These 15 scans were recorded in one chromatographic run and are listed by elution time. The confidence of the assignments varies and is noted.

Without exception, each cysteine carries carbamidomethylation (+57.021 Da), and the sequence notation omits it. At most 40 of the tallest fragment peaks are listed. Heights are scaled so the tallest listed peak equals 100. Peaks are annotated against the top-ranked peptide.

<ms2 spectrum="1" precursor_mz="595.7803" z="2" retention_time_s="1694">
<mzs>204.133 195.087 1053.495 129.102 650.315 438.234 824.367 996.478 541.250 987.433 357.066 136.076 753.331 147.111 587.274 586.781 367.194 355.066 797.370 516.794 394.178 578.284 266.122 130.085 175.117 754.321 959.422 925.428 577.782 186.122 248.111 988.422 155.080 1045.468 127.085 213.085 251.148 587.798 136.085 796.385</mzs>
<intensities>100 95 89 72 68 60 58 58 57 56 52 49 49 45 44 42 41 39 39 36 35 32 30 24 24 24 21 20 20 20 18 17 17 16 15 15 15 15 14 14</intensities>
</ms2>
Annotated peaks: 129.102: y1-H2O | 130.085: y1-NH3 | 136.076: Imm-Y | 147.111: y1 | 186.122: y2-H2O | 195.087: b2 | 204.133: y2 | 213.085: internal PD | 248.111: b3-H2O | 266.122: b3 | 367.194: y3 | 394.178: b4 | 438.234: y4 | 541.250: b5 | 586.781: parent-H2O^2+ | 587.274: parent-NH3^2+ | 650.315: y6 | 753.331: b7 | 797.370: y7 | 824.367: b8 | 925.428: y8 | 987.433: b9 | 996.478: y9 | 1053.495: y10
Best match: HGAQFPDAYGK
Estimated confidence: 99%
Also possible: n/a

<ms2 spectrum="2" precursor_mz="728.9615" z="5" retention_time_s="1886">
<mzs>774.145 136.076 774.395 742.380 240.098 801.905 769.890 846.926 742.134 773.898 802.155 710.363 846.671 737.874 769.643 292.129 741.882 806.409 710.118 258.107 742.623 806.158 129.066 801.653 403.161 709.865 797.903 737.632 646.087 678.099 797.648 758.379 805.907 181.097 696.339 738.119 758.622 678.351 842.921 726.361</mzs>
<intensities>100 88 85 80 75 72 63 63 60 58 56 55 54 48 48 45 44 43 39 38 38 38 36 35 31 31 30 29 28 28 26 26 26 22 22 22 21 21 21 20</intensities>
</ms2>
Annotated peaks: none made
Best match: no reliable match

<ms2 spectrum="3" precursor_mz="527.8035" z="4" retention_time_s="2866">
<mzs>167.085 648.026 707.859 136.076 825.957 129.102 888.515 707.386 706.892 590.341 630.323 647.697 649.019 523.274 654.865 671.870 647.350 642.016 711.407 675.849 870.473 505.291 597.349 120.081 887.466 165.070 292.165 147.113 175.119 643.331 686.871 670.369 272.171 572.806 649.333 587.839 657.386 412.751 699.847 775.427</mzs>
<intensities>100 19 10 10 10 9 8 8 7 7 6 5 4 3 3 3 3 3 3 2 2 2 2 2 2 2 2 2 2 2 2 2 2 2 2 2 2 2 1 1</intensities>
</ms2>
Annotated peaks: none made
Best match: unassigned

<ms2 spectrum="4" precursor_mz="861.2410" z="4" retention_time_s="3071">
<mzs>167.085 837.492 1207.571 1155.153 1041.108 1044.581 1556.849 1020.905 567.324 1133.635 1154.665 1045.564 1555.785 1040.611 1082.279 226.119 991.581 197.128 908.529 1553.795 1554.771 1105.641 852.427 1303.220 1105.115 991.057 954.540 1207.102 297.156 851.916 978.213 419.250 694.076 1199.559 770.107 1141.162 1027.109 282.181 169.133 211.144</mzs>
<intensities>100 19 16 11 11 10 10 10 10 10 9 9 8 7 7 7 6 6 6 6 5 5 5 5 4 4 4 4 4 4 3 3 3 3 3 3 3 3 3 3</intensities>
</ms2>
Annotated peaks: none made
Best match: unidentified

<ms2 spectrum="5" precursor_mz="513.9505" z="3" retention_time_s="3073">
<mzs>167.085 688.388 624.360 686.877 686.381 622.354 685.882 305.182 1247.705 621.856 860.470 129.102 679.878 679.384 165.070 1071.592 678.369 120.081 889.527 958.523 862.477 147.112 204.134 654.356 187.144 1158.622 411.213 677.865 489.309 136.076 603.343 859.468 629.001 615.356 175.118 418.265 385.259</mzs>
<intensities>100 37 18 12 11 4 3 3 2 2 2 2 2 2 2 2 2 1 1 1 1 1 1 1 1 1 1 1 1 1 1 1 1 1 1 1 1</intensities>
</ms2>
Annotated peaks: 120.081: Imm-F | 129.102: y1-H2O | 147.112: y1 | 622.354: b11^2+ | 624.360: y10^2+ | 958.523: b8 | 1071.592: b9 | 1247.705: y10
Best match: AFAKRQQQLTAM[Oxidation]K via the M+3 peak
Estimated confidence: 60%
Also possible: something unlisted (prob. 40%)

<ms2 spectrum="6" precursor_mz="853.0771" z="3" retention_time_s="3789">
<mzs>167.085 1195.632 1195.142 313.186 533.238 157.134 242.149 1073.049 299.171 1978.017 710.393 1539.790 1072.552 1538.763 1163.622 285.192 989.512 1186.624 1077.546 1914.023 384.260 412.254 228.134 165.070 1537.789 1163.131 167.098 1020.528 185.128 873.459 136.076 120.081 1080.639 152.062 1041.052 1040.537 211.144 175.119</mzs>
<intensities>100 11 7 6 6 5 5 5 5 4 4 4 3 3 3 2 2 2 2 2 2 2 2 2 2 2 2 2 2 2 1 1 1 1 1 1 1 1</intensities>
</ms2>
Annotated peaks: 120.081: Imm-F | 136.076: Imm-Y | 175.119: y1 | 710.393: y6 | 873.459: y7 | 1020.528: y8 | 1077.546: y9
Best match: SPLCTFYFSNM[Oxidation]LGFYPSITHR via the M+3 peak
Estimated confidence: 85%
Also possible: something unlisted (prob. 15%)

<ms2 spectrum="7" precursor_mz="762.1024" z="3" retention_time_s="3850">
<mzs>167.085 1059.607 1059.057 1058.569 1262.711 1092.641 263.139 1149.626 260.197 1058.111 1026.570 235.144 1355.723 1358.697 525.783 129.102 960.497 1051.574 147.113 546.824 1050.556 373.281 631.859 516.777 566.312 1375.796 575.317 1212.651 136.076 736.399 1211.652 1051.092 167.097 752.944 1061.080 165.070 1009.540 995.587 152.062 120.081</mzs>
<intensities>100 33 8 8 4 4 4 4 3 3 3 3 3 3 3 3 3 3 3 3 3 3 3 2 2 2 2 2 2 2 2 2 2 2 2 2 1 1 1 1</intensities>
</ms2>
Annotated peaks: 120.081: Imm-F | 129.102: y1-H2O | 136.076: Imm-Y | 147.113: y1 | 260.197: y2 | 566.312: y10-H2O^2+ | 575.317: y10^2+ | 631.859: b10^2+ | 1051.574: y18-H2O^2+ | 1149.626: y10 | 1262.711: b10
Best match: YWYLGPLKIKAAHFFSTLK via the M+1 peak
Estimated confidence: 55%
Also possible: something unlisted (prob. 45%)

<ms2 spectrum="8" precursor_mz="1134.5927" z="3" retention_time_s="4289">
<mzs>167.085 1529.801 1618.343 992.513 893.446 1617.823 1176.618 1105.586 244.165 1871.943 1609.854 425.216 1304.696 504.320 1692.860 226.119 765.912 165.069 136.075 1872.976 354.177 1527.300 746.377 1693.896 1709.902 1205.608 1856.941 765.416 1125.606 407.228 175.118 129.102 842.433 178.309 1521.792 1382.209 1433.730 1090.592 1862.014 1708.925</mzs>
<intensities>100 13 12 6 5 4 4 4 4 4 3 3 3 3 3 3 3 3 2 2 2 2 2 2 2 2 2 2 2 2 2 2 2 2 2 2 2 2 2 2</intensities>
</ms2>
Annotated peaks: 136.075: Imm-Y | 175.118: y1 | 354.177: internal PQQ | 425.216: internal PQQA | 504.320: b4 | 746.377: y7 | 765.416: y14^2+ | 765.912: y14^2+ isotope | 893.446: y8 | 992.513: y9 | 1090.592: b10 | 1105.586: y10 | 1176.618: y11 | 1304.696: y12 | 1521.792: y28-H2O^2+ | 1529.801: y14 | 1692.860: y15 | 1708.925: b16 | 1871.943: b17
Best match: KLVYPPGFMGLAASLYYPQQAIVFAQVSGER via the M+1 peak
Estimated confidence: 75%
Also possible: something unlisted (prob. 25%)

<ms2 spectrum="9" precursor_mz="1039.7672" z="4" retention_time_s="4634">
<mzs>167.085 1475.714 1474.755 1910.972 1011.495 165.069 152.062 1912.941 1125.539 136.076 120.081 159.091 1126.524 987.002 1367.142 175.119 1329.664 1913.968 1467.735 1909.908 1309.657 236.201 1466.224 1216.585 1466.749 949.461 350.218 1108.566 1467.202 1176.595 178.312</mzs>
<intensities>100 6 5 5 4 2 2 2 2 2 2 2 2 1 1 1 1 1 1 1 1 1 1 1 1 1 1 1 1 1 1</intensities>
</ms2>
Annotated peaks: 136.076: Imm-Y | 159.091: Imm-W | 175.119: y1 | 987.002: b17^2+ | 1011.495: y9 | 1108.566: b19^2+ | 1125.539: y10 | 1216.585: b21^2+ | 1309.657: y12 | 1474.755: b13
Best match: GM[Oxidation]QYSHSIITNLLYHVVGWTDWNLALNPEGGPNWVR via the M+2 peak
Estimated confidence: 45%
Also possible: GM[Oxidation]QYSHSIITNLLYHVVGWTDWN[Deamidated]LALNPEGGPNWVR via the M+1 peak (prob. 10%); something unlisted (prob. 45%)

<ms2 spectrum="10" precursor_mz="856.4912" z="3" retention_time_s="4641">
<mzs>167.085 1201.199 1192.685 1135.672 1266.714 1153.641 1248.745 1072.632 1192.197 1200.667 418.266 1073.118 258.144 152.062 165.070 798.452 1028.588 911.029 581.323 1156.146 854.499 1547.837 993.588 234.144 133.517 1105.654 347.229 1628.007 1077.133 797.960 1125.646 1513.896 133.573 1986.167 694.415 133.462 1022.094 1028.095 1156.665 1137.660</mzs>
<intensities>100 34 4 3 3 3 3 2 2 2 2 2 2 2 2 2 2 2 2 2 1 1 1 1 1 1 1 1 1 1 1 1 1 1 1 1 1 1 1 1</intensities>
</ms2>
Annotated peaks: 854.499: b16^2+ | 911.029: b17^2+
Best match: MLPWTALGLALSLRLALARSGAER via the M+1 peak
Estimated confidence: 30%
Also possible: something unlisted (prob. 70%)

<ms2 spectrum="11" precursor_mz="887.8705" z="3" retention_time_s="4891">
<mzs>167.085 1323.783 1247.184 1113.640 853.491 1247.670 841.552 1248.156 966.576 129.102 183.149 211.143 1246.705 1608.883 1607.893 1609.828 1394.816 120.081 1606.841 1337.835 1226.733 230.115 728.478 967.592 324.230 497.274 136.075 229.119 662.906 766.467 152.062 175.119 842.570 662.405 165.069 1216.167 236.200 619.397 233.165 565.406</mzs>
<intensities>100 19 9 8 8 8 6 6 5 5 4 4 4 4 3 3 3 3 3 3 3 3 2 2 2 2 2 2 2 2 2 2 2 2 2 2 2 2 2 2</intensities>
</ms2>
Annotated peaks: 120.081: Imm-F | 136.075: Imm-Y | 175.119: y1 | 324.230: internal PLI | 497.274: internal PVTQA | 619.397: y5 | 662.405: y11^2+ | 662.906: y11^2+ isotope | 728.478: b6 | 766.467: y6 | 841.552: b7 | 853.491: y7 | 966.576: y8 | 1113.640: y9 | 1226.733: y10 | 1323.783: y11 | 1337.835: b12 | 1394.816: y12
Best match: LYKPLILPVTQAPIFISFFIALR via the M+1 peak
Estimated confidence: 99%
Also possible: n/a

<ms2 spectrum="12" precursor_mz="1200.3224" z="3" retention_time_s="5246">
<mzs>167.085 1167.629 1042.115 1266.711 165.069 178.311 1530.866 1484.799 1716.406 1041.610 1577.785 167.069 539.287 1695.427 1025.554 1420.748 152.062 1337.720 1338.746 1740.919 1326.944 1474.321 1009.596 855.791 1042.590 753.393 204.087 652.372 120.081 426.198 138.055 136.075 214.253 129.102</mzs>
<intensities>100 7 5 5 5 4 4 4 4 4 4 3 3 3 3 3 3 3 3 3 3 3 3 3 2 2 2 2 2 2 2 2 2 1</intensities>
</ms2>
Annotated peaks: 120.081: Imm-F | 136.075: Imm-Y | 539.287: b5 | 652.372: b6 | 1025.554: y8 | 1167.629: y10 | 1266.711: y11 | 1337.720: y12 | 1484.799: y13
Best match: LPEAQLSTVEYISVAALSKIFAVAATYPYQVVR via the M+1 peak
Estimated confidence: 60%
Also possible: something unlisted (prob. 40%)

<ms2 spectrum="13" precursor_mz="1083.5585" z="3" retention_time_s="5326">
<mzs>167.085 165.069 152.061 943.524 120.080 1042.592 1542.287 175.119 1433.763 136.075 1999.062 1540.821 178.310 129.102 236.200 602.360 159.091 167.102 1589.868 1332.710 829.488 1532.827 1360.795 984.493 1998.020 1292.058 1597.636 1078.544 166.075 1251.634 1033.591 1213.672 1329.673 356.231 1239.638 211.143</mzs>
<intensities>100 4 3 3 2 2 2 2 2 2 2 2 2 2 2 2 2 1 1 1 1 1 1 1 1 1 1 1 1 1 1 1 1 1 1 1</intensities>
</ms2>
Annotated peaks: 120.080: Imm-F | 136.075: Imm-Y | 175.119: y1 | 602.360: y6 | 829.488: y8 | 943.524: y9 | 984.493: b8 | 1042.592: y10 | 1433.763: y13 | 1532.827: y14 | 1589.868: y15
Best match: YVM[Oxidation]TFLNVLNFGDQGVYDIVNNLGSLVAR via the M+1 peak
Estimated confidence: 75%
Also possible: YVM[Oxidation]TFLNVLN[Deamidated]FGDQGVYDIVNNLGSLVAR (prob. 10%); something unlisted (prob. 15%)

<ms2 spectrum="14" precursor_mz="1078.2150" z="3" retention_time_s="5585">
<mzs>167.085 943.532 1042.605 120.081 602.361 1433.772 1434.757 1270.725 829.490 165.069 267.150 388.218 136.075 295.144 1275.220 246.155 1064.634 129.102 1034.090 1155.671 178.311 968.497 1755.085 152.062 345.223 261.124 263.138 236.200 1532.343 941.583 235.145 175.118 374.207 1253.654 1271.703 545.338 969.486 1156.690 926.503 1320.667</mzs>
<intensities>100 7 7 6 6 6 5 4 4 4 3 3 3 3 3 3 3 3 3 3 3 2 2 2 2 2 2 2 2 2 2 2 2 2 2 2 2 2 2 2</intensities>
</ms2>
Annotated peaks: 120.081: Imm-F | 136.075: Imm-Y | 175.118: y1 | 235.145: a2 | 246.155: y2 | 263.138: b2 | 345.223: y3 | 545.338: y5 | 602.361: y6 | 829.490: y8 | 926.503: y9-NH3 | 943.532: y9 | 968.497: b8 | 1042.605: y10 | 1155.671: y11 | 1270.725: y12 | 1433.772: y13
Best match: YVMTFLNVLN[Deamidated]FGDQGVYDIVNNLGSLVAR
Estimated confidence: 35%
Also possible: YVMTFLN[Deamidated]VLNFGDQGVYDIVNNLGSLVAR (prob. 25%); YVMTFLNVLNFGDQGVYDIVNNLGSLVAR via the M+1 peak (prob. 20%); YVMTFLNVLNFGDQ[Deamidated]GVYDIVNNLGSLVAR (prob. 10%)

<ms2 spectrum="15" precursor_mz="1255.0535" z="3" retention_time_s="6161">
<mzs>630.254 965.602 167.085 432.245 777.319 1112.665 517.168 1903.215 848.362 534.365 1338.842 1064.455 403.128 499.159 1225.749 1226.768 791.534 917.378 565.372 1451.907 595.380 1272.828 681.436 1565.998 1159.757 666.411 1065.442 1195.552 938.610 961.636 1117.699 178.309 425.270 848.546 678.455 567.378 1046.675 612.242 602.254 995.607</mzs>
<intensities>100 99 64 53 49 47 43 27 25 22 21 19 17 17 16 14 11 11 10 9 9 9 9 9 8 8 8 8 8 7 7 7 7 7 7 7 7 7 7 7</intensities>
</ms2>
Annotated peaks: 403.128: b3 | 432.245: y4 | 499.159: b4-H2O | 517.168: b4 | 534.365: internal PPLLI | 565.372: internal PAAVLI | 595.380: internal PTILGL | 612.242: b5-H2O | 630.254: b5 | 777.319: b6 | 848.362: b7 | 917.378: b8-H2O | 965.602: y9 | 1064.455: b9-H2O | 1065.442: b9-NH3 | 1112.665: y10 | 1195.552: b10 | 1225.749: y11 | 1338.842: y12 | 1451.907: y13 | 1903.215: y18
Best match: [Formyl]-MNENLFASFIAPTILGLPAAVLIILFPPLLIPTSK
Estimated confidence: 40%
Also possible: something unlisted (prob. 60%)

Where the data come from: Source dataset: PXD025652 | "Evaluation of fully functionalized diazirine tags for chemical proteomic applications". Sample organism: Homo sapiens. Photo-affinity labeling with fully functionalized diazirine tags was used to compare the proteins captured by different tags and probes in human cells. Labeled proteins were enriched on streptavidin and quantified by TMT 10-plex proteomics. The peptides result from digestion with trypsin. Fragmentation was carried out by HCD, with Orbitrap Fusion Lumos as the instrument.